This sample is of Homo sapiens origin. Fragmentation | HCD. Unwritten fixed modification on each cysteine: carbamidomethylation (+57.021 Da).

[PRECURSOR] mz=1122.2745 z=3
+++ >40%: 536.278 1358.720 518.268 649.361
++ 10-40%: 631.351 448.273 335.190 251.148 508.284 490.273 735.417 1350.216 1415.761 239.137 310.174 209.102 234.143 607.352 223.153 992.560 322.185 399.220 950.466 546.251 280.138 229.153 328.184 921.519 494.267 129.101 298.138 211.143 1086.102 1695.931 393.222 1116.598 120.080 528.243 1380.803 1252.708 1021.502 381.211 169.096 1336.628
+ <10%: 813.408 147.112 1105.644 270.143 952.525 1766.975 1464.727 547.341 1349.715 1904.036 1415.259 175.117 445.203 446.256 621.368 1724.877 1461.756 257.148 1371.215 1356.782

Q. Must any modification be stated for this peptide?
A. Modified: yes (acetylation on the N-terminus).

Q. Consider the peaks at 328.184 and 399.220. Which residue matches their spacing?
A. The observed gap, 71.036, agrees with the residue mass of alanine (A), 71.037.

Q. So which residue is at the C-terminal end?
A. K, that is, lysine.

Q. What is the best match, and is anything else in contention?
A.
1. (ac)-TLAAHLPAEFTPAVHASLDKFLASVSTVLTSK, 99%

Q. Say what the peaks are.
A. [(120.080, "imm F"), (129.101, "y1-H2O"), (147.112, "y1"), (169.096, "int PA"), (209.102, "int AH"), (211.143, "int LP"), (223.153, "int HL-CO"), (229.153, "a2"), (234.143, "y2"), (239.137, "b2-H2O"), (251.148, "int HL"), (257.148, "b2"), (270.143, "int TPA"), (280.138, "int AAH"), (298.138, "int PAE"), (310.174, "b3-H2O"), (322.185, "int AHL"), (328.184, "b3"), (335.190, "y3"), (381.211, "b4-H2O"), (393.222, "int LAAH"), (399.220, "b4"), (445.203, "int PAEF"), (448.273, "y4"), (508.284, "a5"), (518.268, "b5-H2O"), (536.278, "b5"), (546.251, "int PAEFT"), (547.341, "y5"), (621.368, "a6"), (631.351, "b6-H2O"), (649.361, "b6"), (735.417, "y7"), (921.519, "y9"), (952.525, "y18++"), (992.560, "y10"), (1086.102, "y21++"), (1105.644, "y11"), (1116.598, "precursor-NH3+++"), (1252.708, "y12"), (1349.715, "y26-H2O++"), (1350.216, "y26-H2O++ isotope"), (1358.720, "y26++"), (1380.803, "y13"), (1415.259, "y27++"), (1415.761, "y27++ isotope"), (1461.756, "b14"), (1695.931, "y16"), (1766.975, "y17"), (1904.036, "y18")]

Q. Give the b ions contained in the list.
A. b2, b3, b4, b5, b6 and b14.

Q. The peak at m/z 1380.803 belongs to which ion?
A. The peak at m/z 1380.803 belongs to y13, i.e. the last 13 residues (KFLASVSTVLTSK), charge 1+.

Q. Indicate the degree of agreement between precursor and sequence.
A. m/z (calc) = 1122.2766; error = -1.8 ppm.